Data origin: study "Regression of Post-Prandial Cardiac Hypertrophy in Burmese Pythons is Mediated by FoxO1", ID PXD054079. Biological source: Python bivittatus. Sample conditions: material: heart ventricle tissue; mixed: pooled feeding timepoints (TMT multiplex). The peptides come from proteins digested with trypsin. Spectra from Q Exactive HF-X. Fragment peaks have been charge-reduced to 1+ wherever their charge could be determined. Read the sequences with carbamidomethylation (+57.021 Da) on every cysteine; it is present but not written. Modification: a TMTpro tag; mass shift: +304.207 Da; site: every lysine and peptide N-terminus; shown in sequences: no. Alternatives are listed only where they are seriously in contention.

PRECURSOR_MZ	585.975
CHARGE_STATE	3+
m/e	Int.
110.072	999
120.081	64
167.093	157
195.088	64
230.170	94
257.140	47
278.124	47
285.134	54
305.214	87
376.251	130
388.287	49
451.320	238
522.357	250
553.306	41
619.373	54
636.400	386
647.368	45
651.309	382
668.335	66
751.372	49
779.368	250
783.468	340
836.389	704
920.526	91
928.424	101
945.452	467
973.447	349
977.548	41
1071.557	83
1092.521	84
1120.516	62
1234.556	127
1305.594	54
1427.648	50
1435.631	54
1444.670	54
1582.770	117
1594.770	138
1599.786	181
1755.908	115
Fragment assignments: 451.320 y1 +K, 522.357 y2 +A, 636.400 y3 +N, 783.468 y4 +F, 920.526 y5 +H, 977.548 y6 +G, 553.306 y7²⁺ +Q, 376.251 b1 +A, 651.309 b3 +CD, 779.368 b4 +Q, 836.389 b5 +G, 973.447 b6 +H, 1120.516 b7 +F, 1234.556 b8 +N, 1305.594 b9 +A, 619.373 y3-NH3, 751.372 a4, 945.452 a6, 1092.521 a7, 1755.908 prec, 167.093 internal GH-CO, 195.088 internal GH, 257.140 internal HF-CO, 285.134 internal HF, 110.072 imm(H), 120.081 imm(F), 305.214 tag ion
Shortlist:
#1 ACDQGHFNAK | 99%
Modifications: only the fixed ones | Molecular formula: C63[13C]14H120N18[15N]4O22S | Explained intensity: 84% | Bonds covered: 8 of 9